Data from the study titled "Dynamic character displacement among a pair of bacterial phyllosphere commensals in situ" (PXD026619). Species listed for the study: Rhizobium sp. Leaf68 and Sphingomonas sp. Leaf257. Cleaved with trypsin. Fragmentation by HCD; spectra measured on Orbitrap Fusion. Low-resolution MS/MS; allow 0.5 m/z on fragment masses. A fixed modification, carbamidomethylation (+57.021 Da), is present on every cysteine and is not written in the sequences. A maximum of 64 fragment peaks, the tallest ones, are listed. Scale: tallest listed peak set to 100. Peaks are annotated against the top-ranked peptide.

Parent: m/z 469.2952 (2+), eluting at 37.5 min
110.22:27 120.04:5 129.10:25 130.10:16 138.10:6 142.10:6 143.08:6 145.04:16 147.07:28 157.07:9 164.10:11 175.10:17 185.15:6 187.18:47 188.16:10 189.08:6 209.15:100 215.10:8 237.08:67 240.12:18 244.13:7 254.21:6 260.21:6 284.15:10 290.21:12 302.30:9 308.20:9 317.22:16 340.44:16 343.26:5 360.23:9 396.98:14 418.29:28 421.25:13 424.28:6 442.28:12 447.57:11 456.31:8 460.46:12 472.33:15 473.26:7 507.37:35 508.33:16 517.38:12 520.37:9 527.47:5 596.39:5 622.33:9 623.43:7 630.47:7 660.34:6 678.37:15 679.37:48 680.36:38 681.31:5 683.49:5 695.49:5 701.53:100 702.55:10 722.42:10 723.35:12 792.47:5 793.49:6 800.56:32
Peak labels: 209.15 is a2, 701.53 is y7, 237.08 is b2, 800.56 is y8, 147.07 is y1, 418.29 is y4, 129.10 is y1-H2O, 317.22 is y3, 678.37 is b7, 421.25 is b4, 290.21 is b3-H2O, 460.46 is parent-H2O^2, 517.38 is y5, 702.55 is y7 13C, 520.37 is b5, 308.20 is b3, 630.47 is y6, 260.21 is y2, 660.34 is b7-H2O, 683.49 is y7-H2O
What it could be:
1. HVALVTGLK (99%)
PTMs: none
Chemical formula: C43H76N12O11
Calculated monoisotopic mass: 936.5757 Da
Intensity explained: 48%
Cleavages seen: 8 of 8
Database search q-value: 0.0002
Source protein: SDR family oxidoreductase (N4G62_12670, A0ABU5LSG5)
Residues: 104-112
Stretches of unproven order: none